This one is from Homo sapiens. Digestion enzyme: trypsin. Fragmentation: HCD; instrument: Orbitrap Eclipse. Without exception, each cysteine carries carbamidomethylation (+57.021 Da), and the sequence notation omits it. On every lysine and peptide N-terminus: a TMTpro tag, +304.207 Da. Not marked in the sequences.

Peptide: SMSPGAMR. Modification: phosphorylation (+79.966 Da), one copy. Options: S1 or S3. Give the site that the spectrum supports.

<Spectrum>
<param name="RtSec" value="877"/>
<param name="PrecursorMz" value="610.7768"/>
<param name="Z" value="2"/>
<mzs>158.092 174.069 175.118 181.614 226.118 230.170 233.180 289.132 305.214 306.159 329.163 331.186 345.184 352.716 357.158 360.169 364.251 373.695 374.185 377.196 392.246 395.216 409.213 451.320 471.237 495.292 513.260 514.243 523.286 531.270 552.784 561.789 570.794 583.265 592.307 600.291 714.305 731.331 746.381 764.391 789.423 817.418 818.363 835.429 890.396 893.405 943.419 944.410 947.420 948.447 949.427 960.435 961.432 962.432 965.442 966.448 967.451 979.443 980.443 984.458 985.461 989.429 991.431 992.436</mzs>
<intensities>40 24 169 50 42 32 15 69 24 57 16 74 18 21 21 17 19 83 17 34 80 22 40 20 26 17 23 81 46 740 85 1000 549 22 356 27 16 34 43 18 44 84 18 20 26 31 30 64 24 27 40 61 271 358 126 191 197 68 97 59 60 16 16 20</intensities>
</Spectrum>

The ions b1 at 392.246 and b2 at 523.286 fit S3 and not S1. It sits on S3: SMS[+79.9663]PGAMR.

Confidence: 99%
Fragment ions:
y1-NH3: 158.092
y1: 175.118
int(PGA): 226.118
y2-NH3: 289.132
intact tag: 305.214
y2: 306.159
int(PGAM): 357.158
y3-NH3: 360.169
a1: 364.251
y3: 377.196
b1: 392.246
a2: 495.292
y5-NH3: 514.243
b2: 523.286
y5: 531.270
prec-H3PO4++: 561.789
b3-H3PO4: 592.307
y6-H3PO4: 600.291
y7-H3PO4: 731.331
b5-H3PO4: 746.381
b6-H3PO4: 817.418